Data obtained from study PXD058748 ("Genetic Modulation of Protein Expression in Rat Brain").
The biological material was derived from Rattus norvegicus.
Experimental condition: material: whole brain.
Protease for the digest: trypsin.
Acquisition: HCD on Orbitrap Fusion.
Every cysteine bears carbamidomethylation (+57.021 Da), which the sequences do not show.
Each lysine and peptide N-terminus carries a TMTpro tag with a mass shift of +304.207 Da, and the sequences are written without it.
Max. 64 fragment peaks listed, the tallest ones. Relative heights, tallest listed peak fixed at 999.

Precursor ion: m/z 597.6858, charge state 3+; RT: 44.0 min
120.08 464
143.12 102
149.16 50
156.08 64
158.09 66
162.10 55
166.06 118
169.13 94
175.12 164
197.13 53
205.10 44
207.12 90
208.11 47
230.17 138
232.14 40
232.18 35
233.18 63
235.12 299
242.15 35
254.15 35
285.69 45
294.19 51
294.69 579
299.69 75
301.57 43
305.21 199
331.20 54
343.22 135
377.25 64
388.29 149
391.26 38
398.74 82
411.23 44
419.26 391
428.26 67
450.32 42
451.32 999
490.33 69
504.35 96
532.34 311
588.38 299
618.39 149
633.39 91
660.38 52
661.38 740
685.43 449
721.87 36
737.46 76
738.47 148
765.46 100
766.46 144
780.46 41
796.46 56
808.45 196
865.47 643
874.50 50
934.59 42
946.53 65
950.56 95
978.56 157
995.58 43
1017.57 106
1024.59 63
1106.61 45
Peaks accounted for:
| m/z | ion |
|---|---|
| 451.32 | y_1 +K |
| 588.38 | y_2 +H |
| 294.69 | y_2++ |
| 685.43 | y_3 +P |
| 343.22 | y_3++ |
| 419.26 | b_1 +N |
| 532.34 | b_2 +L |
| 661.38 | b_3 +E |
| 808.45 | b_4 +F |
| 865.47 | b_5 +G |
| 978.56 | b_6 +L |
| 1106.61 | b_7 +Q |
| 796.46 | y_4-NH3 |
| 398.74 | y_4-NH3++ |
| 391.26 | a_1 |
| 504.35 | a_2 |
| 633.39 | a_3 |
| 780.46 | a_4 |
| 950.56 | a_6 |
| 205.10 | FG internal |
| 207.12 | PH-CO internal |
| 235.12 | PH internal |
| 242.15 | LQ internal |
| 120.08 | imm. F |
| 305.21 | tag ion |
Interpretation: NLEFGLQPHK - 0.99
Modified residues: only the fixed ones
Monoisotopic mass: 1790.0336 Da
Error: +1.1 ppm
Matched intensity: 69%
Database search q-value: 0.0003
Neutral mass: 1790.036 Da